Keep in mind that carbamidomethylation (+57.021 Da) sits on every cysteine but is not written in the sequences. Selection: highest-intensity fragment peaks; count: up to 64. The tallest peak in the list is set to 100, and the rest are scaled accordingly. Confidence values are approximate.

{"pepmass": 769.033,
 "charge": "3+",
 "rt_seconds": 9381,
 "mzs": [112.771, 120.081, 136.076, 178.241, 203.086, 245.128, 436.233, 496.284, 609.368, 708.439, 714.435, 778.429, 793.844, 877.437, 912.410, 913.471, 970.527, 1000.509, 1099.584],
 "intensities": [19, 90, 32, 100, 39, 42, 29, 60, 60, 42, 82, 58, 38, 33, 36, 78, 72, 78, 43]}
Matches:
1. AMLNQGQSNDFEDFVLTTFK, 90%
Theoretical neutral mass: 2304.0732 Da; Intensity explained: 39%; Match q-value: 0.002; From protein: EGF-like domain-containing protein (CELE_R09H10.5, Q21884); Protein positions: 711-730; Taxon: Caenorhabditis elegans; Residues whose order the peaks leave open: A1-M2, L3-F11, D13-F14, T17-K20
Peaks accounted for:
120.08,imm(F)
970.53,y8
609.37,y5
496.28,y4
1099.58,y9
708.44,y6
203.09,b2

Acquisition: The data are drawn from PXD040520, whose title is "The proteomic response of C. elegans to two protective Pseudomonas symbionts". The sample material stems from Caenorhabditis elegans. Recorded for this sample: material: whole body; genotype: wild type; treatment: Pseudomonas lurida MYb11; time: 12 h post L4 (young adult); medium: peptone-free medium plates. Digestion protease: trypsin. Recorded with HCD fragmentation (instrument: Orbitrap Fusion Lumos).